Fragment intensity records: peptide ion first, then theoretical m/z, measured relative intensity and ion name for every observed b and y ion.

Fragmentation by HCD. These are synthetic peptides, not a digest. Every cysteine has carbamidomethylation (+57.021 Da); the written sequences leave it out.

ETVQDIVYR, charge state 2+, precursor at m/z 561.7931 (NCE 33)
175.119|0.22 "y1"
231.098|0.17 "b2"
275.671|0.01 "y4^2"
330.166|0.02 "b3"
338.182|0.37 "y2"
397.214|0.04 "y6^2"
437.251|0.50 "y3"
446.748|0.02 "y7^2"
458.225|0.01 "b4"
550.335|0.52 "y4"
573.251|0.02 "b5"
665.362|1.00 "y5"
686.336|0.01 "b6"
793.420|0.98 "y6"
892.489|0.35 "y7"
993.536|0.03 "y8"

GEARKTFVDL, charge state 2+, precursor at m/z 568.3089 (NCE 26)
132.102|0.03 "y1"
187.071|0.08 "b2"
247.129|0.18 "y2"
258.108|0.01 "b3"
346.197|0.04 "y3"
395.714|0.06 "b7^2"
414.210|0.02 "b4"
445.248|0.42 "b8^2"
475.277|0.38 "y8^2"
493.266|0.02 "y4"
502.762|1.00 "b9^2"
539.798|0.01 "y9^2"
542.305|0.05 "b5"
643.352|0.10 "b6"
722.408|0.01 "y6"
790.421|0.15 "b7"
878.509|0.01 "y7"
889.489|0.22 "b8"
949.547|0.02 "y8"
1004.516|0.04 "b9"

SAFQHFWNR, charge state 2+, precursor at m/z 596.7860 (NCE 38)
159.076|0.17 "b2"
175.119|0.59 "y1"
289.162|0.16 "y2"
306.145|0.09 "b3"
380.188|0.26 "y5^2"
434.203|0.02 "b4"
475.241|0.48 "y3"
517.751|0.03 "y7^2"
553.270|0.04 "y8^2"
571.262|0.07 "b5"
622.310|1.00 "y4"
718.331|0.04 "b6"
759.369|0.98 "y5"
887.427|0.35 "y6"
1034.495|0.18 "y7"

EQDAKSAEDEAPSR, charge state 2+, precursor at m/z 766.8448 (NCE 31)
175.119|0.04 "y1"
258.108|0.06 "b2"
359.204|0.17 "y3"
373.135|0.11 "b3"
430.241|0.22 "y4"
444.173|0.06 "b4"
545.262|0.12 "y10^2"
559.283|0.26 "y5"
572.267|0.02 "b5"
580.781|0.21 "y11^2"
638.294|0.16 "y12^2"
659.299|0.06 "b6"
674.310|0.13 "y6"
702.323|0.05 "y13^2"
803.353|0.16 "y7"
859.379|0.03 "b8"
874.390|0.29 "y8"
961.422|1.00 "y9"
974.406|0.07 "b9"
1089.517|0.27 "y10"
1103.449|0.03 "b10"
1160.554|0.11 "y11"
1174.486|0.03 "b11"
1275.581|0.18 "y12"